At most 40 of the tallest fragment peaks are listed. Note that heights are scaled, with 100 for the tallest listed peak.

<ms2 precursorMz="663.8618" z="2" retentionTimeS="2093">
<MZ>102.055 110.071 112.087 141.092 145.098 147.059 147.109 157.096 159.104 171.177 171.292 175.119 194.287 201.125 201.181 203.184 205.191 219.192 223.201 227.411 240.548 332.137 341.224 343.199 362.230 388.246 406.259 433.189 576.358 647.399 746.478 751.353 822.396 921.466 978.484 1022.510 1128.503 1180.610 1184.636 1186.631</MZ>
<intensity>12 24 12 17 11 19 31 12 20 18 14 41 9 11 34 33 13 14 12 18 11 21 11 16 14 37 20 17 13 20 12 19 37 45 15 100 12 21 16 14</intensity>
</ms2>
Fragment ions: y1 = 175.119, y6 = 751.353, y7 = 822.396, y8 = 921.466, b1 = 406.259, b3 = 576.358, b4 = 647.399, b5 = 746.478, y2-NH3 = 332.137, y3-NH3 = 433.189, imm R-NH3 = 112.087
Sequences that fit:
1. [+304.2054]-TVAAVMTC[+71.0371]R, probability 75%

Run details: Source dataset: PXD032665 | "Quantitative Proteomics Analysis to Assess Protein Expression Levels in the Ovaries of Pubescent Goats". In terms of species, the sample is from Capra hircus. Experimental condition: strain: Anhui white goat; material: ovary; itraq mix: prepubertal and pubertal ovaries. Cleavage enzyme: trypsin. Measurements were performed with Q Exactive HF as the instrument.